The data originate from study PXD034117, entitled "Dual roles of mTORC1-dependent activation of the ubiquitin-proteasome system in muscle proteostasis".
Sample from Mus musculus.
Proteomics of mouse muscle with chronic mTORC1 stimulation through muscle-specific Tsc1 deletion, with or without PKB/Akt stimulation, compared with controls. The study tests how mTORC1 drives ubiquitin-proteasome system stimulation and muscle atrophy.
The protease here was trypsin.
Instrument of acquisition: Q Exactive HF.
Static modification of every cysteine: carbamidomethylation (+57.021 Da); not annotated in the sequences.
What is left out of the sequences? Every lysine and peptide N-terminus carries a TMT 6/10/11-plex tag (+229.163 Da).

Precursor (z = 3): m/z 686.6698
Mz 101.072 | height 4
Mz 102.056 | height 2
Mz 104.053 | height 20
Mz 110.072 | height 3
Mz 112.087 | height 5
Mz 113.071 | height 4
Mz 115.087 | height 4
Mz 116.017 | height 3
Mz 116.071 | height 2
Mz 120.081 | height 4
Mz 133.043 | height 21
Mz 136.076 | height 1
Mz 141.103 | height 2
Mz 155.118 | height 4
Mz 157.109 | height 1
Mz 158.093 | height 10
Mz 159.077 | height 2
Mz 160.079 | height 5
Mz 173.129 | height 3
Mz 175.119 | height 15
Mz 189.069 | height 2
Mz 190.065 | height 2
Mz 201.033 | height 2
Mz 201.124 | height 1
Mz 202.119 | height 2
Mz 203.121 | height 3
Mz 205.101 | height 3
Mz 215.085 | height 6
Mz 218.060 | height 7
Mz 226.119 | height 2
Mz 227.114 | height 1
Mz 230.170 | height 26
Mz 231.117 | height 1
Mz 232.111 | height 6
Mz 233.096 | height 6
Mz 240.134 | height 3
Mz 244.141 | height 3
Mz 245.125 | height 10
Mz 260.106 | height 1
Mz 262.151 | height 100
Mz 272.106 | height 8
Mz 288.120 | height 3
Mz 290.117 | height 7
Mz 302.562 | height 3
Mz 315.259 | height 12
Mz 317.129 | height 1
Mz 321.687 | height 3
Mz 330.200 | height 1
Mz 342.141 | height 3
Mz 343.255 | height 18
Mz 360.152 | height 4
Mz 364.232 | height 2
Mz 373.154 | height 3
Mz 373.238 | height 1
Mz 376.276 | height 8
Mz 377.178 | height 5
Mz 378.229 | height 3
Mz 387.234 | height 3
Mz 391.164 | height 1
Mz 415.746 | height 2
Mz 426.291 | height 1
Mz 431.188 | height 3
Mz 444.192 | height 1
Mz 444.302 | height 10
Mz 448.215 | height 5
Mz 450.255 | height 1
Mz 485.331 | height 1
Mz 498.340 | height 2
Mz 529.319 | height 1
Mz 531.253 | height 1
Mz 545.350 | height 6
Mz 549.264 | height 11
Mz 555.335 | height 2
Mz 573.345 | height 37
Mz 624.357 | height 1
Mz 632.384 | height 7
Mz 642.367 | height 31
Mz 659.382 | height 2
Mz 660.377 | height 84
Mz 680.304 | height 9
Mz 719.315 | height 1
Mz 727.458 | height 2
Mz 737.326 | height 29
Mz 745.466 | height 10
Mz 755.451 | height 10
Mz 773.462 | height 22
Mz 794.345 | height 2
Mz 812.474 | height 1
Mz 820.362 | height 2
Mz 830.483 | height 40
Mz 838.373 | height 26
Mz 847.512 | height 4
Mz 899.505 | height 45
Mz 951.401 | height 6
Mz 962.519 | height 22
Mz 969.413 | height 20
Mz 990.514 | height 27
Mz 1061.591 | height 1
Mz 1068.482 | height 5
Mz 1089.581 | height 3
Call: ITESIGCVMTGMTADSR
Estimated confidence: confident
Mods: only the fixed ones
Molecular formula: C80[13C]4H145N22[15N]O30S3
Monoisotopic mass: 2056.9794 Da
Matched intensity: 84%
Backbone bonds with an ion: 16 of 16
From protein: Proteasome subunit alpha type-6 (Psma6, Q9QUM9)
Neutral mass: 2056.988 Da
Ions assigned: 175.119 -> y1; 262.151 -> y2; 377.178 -> y3; 448.215 -> y4; 549.264 -> y5; 680.304 -> y6; 737.326 -> y7; 838.373 -> y8; 969.413 -> y9; 1068.482 -> y10; 343.255 -> b1; 444.302 -> b2; 573.345 -> b3; 660.377 -> b4; 773.462 -> b5; 830.483 -> b6; 990.514 -> b7; 1089.581 -> b8; 157.109 -> y1-H2O; 158.093 -> y1-NH3; 244.141 -> y2-H2O; 245.125 -> y2-NH3; 360.152 -> y3-NH3; 431.188 -> y4-NH3; 531.253 -> y5-H2O; 719.315 -> y7-H2O; 820.362 -> y8-H2O; 951.401 -> y9-H2O; 426.291 -> b2-H2O; 555.335 -> b3-H2O; 642.367 -> b4-H2O; 755.451 -> b5-H2O; 812.474 -> b6-H2O; 315.259 -> a1; 545.350 -> a3; 632.384 -> a4; 745.466 -> a5; 962.519 -> a7; 1061.591 -> a8; 159.077 -> int TG; 173.129 -> int SI-CO; 189.069 -> int GM; 190.065 -> int GC-CO; 201.124 -> int SI; 203.121 -> int VM-CO; 205.101 -> int MT-CO; 215.085 -> int MT-H2O; 218.060 -> int GC; 231.117 -> int VM; 232.111 -> int CV-CO; 233.096 -> int MT; 260.106 -> int CV; 272.106 -> int MTG-H2O; 288.120 -> int TAD; 290.117 -> int MTG; 317.129 -> int GCV; 391.164 -> int TGMT; 102.056 -> imm. E; 104.053 -> imm. M; 112.087 -> imm. R-NH3; 133.043 -> imm. C(cam); 230.170 -> intact tag